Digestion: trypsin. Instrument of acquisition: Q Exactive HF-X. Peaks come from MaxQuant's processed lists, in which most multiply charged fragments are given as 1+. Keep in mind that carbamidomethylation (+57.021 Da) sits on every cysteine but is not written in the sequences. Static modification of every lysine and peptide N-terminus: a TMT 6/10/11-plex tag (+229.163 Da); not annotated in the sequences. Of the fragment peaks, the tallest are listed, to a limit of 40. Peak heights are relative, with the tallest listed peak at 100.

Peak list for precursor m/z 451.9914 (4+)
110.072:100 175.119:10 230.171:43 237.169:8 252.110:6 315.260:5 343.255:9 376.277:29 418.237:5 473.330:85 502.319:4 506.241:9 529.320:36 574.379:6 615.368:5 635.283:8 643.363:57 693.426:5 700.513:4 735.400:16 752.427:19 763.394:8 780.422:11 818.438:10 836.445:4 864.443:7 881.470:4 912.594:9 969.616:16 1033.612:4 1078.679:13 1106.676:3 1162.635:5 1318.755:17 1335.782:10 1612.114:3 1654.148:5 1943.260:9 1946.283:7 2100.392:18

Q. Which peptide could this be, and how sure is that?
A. LKM[+15.9949]EGHEAMER, probability 99%

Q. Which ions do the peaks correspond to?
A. 110.072 -> imm. H | 230.171 -> intact tag | 969.616 -> b5-CH4SO+ | 175.119 -> y1+ | 912.594 -> b4-CH4SO+ | 343.255 -> b1+ | 506.241 -> y4+ | 635.283 -> y5+ | 315.260 -> a1+ | 700.513 -> b2+ | 1033.612 -> b5+ | 1106.676 -> b6-CH4SO+

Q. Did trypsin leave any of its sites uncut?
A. The count is 1, after K2.

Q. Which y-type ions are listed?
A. y1, y4 and y5.

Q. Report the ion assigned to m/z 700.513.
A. Ion: b2+. m/z: 700.513. Corresponds to the first 2 residues (LK), charge 1+.

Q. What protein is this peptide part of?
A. Transcriptional repressor p66-beta (GATAD2B, Q8WXI9), residues 32 to 42.